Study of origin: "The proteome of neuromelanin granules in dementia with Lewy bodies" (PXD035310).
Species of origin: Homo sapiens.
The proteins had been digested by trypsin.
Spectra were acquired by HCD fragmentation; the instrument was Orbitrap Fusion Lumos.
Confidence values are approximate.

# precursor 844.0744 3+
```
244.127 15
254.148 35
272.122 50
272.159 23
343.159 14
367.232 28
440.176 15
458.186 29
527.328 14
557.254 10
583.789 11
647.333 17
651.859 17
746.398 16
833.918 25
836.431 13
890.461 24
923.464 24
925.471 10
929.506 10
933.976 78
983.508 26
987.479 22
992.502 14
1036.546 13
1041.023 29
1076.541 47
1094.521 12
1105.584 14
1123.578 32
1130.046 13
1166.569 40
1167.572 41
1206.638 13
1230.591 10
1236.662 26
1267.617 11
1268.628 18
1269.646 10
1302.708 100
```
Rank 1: DGVADVSIEDSVISLSGDH(+15.99)C(+57.02)IIGR, long shot
Precursor neutral mass: 2529.201 Da
Identified fragments:
```
244.127 15 a3
254.148 35 ?
272.122 50 b3
272.159 23 ?
343.159 14 b4
367.232 28 ?
440.176 15 b5-H2O
458.186 29 b5
527.328 14 ?
557.254 10 b6
583.789 11 ?
647.333 17 ?
651.859 17 ?
746.398 16 ?
833.918 25 ?
836.431 13 ?
890.461 24 ?
923.464 24 ?
925.471 10 ?
929.506 10 ?
933.976 78 ?
983.508 26 ?
987.479 22 y18++
992.502 14 ?
1036.546 13 ?
1041.023 29 ?
1076.541 47 ?
1094.521 12 y20++
1105.584 14 ?
1123.578 32 ?
1130.046 13 y21++
1166.569 40 ?
1167.572 41 ?
1206.638 13 ?
1230.591 10 y11
1236.662 26 ?
1267.617 11 ?
1268.628 18 ?
1269.646 10 ?
1302.708 100 ?
```